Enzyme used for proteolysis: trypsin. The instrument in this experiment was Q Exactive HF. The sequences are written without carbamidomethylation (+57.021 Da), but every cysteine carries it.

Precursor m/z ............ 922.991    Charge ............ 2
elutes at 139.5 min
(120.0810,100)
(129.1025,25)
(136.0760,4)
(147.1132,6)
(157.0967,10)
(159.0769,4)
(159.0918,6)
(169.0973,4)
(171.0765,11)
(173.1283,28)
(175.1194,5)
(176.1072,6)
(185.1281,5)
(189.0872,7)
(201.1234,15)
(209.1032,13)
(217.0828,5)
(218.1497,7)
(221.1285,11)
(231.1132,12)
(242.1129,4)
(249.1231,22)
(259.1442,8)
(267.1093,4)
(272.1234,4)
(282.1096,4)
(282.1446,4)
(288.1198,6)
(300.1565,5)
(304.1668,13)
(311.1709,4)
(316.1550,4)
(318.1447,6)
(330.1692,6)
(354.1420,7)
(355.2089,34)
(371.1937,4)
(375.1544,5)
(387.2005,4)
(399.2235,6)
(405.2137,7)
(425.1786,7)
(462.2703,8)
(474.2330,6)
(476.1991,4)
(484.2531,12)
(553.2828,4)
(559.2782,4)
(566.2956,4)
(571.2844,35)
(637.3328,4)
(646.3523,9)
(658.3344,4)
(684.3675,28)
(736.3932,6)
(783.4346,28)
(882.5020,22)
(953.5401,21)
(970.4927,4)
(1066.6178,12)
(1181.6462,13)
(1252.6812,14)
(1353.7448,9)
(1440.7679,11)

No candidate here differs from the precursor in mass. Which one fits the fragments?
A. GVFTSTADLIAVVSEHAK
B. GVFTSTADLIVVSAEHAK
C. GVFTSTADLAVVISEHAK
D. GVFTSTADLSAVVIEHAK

Candidate C, GVFTSTADLAVVISEHAK.

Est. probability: 0.99
Peaks accounted for: y_1 +K (147.1132) | y_2 +A (218.1497) | y_3 +H (355.2089) | y_4 +E (484.2531) | y_5 +S (571.2844) | y_6 +I (684.3675) | y_7 +V (783.4346) | y_8 +V (882.5020) | y_9 +A (953.5401) | y_10 +L (1066.6178) | y_11 +D (1181.6462) | y_12 +A (1252.6812) | y_13 +T (1353.7448) | y_14 +S (1440.7679) | b_2 +GV (157.0967) | b_3 +F (304.1668) | b_4 +T (405.2137) | y_2-NH3 (201.1234) | b_4-H2O (387.2005) | b_5-H2O (474.2330) | a_2 (129.1025) | TS-H2O internal (171.0765) | LA internal (185.1281) | TS internal (189.0872) | HA internal (209.1032) | SE internal (217.0828) | FT-CO internal (221.1285) | FT-H2O internal (231.1132) | FT internal (249.1231) | EH internal (267.1093) | TAD internal (288.1198) | ADL internal (300.1565) | SEH internal (354.1420) | ADLA internal (371.1937) | DLAV internal (399.2235) | SEHA internal (425.1786) | Imm-F (120.0810)